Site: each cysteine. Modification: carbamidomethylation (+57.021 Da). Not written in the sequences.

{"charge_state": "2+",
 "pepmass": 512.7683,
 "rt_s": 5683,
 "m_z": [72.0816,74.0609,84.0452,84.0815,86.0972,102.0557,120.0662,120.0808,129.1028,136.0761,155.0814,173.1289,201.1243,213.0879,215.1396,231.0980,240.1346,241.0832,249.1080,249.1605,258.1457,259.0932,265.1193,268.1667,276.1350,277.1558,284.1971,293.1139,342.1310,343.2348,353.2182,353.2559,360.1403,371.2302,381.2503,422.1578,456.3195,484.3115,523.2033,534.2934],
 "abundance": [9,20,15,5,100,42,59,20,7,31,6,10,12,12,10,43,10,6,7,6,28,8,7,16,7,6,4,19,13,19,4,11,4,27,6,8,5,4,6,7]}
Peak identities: T immonium 74.0609, E-H2O immonium 84.0452, L/I immonium 86.0972, y1-H2O 102.0557, y1 120.0662, Y immonium 136.0761, a2 173.1289, b2 201.1243, y2-H2O 231.0980, b3-H2O 240.1346, internal EE-H2O 241.0832, y2 249.1080, internal IY-CO 249.1605, b3 258.1457, internal EE 259.0932, internal YE-CO 265.1193, internal IY 277.1558, internal GLI 284.1971, internal YE 293.1139, a4 343.2348, b4-H2O 353.2182, y3-H2O 360.1403, b4 371.2302, internal YEE 422.1578, a5 456.3195, b5 484.3115, y4-H2O 523.2033
Proposed sequence: ISGLIYEET
Est. probability: 99%
Mods: none
Elemental formula: C46H73N9O17
Precursor mass error: +9.4 ppm
Bonds covered: 6 of 8
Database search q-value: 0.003
Observed mass: 1023.522 Da
Cleavage: one end was not made by the enzyme

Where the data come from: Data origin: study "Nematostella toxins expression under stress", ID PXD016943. The material is from Nematostella vectensis. Recorded for this sample: material: whole polyps (3 females pooled); strain: North Carolina population; treatment: control (20 °C, normal conditions). The enzyme used for digestion was trypsin. The mass spectrometer used was Q Exactive, with HCD as the fragmentation method.